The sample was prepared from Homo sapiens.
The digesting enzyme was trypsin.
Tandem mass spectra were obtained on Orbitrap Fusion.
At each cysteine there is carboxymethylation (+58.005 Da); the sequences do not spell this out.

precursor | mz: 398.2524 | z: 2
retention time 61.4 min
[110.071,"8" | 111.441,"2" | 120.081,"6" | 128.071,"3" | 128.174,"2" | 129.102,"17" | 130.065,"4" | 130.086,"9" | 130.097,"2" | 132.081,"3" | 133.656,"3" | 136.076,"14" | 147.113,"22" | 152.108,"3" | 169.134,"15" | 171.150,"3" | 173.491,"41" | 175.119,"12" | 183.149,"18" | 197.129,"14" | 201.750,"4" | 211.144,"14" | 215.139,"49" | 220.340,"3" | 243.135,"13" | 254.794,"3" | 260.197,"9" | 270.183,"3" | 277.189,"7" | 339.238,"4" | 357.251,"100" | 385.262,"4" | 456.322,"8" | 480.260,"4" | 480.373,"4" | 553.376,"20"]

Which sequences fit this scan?
LEPVPLK (very high, 98%)

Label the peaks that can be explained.
147.11 y1, 260.20 y2, 357.25 y3, 456.32 y4, 553.38 y5, 277.19 y5++, 243.14 b2, 129.10 y1-H2O, 130.09 y1-NH3, 339.24 y3-H2O, 215.14 a2, 169.13 int(PV-CO), 183.15 int(PL-CO), 197.13 int(PV), 211.14 int(PL)

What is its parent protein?
Protein flightless-1 homolog (FLII, Q13045), residues 632 to 638.